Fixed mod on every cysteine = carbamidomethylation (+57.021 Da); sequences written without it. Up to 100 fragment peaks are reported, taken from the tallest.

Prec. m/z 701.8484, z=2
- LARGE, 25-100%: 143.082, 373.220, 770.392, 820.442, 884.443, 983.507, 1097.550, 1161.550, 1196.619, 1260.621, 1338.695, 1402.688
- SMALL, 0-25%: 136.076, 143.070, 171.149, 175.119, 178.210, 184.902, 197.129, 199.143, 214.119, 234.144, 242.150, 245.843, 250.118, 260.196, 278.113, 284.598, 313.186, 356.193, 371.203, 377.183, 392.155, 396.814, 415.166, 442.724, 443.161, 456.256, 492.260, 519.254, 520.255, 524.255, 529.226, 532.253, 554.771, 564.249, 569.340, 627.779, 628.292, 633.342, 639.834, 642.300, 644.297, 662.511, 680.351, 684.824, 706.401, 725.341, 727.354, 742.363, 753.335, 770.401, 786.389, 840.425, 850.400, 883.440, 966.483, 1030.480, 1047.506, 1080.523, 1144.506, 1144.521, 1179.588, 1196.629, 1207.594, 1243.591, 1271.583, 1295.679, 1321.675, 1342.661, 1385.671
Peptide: [Carbamyl]-VVNYNHLM[Oxidation]PTR
Match probability: 0.85
Mods: carbamylation on the N-terminus and oxidation on M8
Chemical formula: C60H95N19O18S
Theoretical neutral mass: 1401.6823 Da
Error: -0.1 ppm
Bond coverage: 9 of 10
Observed mass: 1401.682 Da
Order taken from the database: P9-T10
Ions assigned:
* 1402.688 = p
* 1097.550 = y9-CH4SO
* 1161.550 = y9
* 373.220 = y3
* 1260.621 = y10
* 820.442 = y7-CH4SO
* 143.082 = b1
* 983.507 = y8-CH4SO
* 1196.619 = y10-CH4SO
* 884.443 = y7
* 456.256 = y4-CH4SO
* 706.401 = y6-CH4SO
* 633.342 = y5
* 1047.506 = y8
* 520.255 = y4
* 569.340 = y5-CH4SO
* 242.150 = b2
* 356.193 = b3
* 175.119 = y1
* 1243.591 = y10-NH3
* 770.401 = y6
* 883.440 = b7
* 1030.480 = b8
* 524.255 = y8^2+
* 519.254 = b4
* 1144.521 = y9-NH3
* 966.483 = b8-CH4SO
* 442.724 = y7^2+
* 377.183 = internal VNY
* 753.335 = b6-NH3
* 492.260 = y8-CH4SO^2+
* 136.076 = imm Y
* 392.155 = internal NYN

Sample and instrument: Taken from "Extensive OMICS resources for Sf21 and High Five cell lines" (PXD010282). Species in the dataset: Spodoptera frugiperda and Trichoplusia ni. The sample: strain: High Five; material: cells; extract: tryptic peptides, high pH reversed-phase prefractionated; method: MaxQuant Andromeda peak list, HCD FTMS. The digesting enzyme was trypsin. These are deconvoluted peaks, so an ion of higher charge, the precursor included, can appear at its 1+ m/z.